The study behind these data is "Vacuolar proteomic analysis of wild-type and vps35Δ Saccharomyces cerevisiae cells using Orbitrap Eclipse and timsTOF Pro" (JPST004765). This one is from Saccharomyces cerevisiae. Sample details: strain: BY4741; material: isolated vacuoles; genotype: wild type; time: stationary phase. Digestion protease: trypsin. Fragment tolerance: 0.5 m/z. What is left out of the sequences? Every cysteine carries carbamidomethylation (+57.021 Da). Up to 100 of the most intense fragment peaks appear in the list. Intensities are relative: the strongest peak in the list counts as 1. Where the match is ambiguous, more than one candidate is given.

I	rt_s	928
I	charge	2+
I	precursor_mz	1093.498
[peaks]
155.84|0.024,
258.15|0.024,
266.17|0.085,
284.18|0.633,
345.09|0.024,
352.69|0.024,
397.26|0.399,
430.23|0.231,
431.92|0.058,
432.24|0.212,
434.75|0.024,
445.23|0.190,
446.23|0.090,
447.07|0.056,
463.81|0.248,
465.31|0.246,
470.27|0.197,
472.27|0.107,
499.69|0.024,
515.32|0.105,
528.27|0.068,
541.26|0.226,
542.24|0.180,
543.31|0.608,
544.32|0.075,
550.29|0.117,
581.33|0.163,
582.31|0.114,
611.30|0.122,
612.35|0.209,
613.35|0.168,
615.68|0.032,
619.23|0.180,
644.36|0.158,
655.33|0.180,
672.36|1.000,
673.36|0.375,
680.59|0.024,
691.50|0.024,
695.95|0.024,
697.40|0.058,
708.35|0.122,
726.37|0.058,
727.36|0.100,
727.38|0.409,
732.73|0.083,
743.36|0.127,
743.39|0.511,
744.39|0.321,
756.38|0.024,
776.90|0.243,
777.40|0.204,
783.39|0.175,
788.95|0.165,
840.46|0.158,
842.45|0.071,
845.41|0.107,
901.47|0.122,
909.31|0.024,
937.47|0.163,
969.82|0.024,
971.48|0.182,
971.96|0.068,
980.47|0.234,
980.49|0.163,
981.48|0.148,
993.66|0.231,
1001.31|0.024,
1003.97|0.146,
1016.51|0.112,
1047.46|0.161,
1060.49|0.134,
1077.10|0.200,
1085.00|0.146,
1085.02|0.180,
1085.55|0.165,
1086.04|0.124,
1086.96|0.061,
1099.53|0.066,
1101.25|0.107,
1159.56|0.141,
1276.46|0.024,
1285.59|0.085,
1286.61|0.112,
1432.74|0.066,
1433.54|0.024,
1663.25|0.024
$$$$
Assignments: y2 +HQ (284.18); y3 +I (397.26); y5 +NT (612.35); y6 +D (727.38); y7 +I (840.46); y11 (1285.59); b4 (430.23); b5 +L (543.31); b6 +E (672.36); b7 +A (743.39); b9 +GT (901.47); b10 +D (1016.51); y2-H2O (266.17); y8-H2O (937.47); b6-NH3 (655.33); b7-NH3 (726.37); b8-NH3 (783.39); b11-H2O (1099.53); a5 (515.32); a6 (644.36); b5 M+1 (544.32); b6 M+1 (673.36); b7 M+1 (744.39)
Top hit: NISDLEAGTDTNDIDNTIHQ, probability 99%
Modified residues: none; Calculated mass: 2184.9771 Da; Backbone bonds with an ion: 11 of 19; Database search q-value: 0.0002; Neutral mass: 2184.981 Da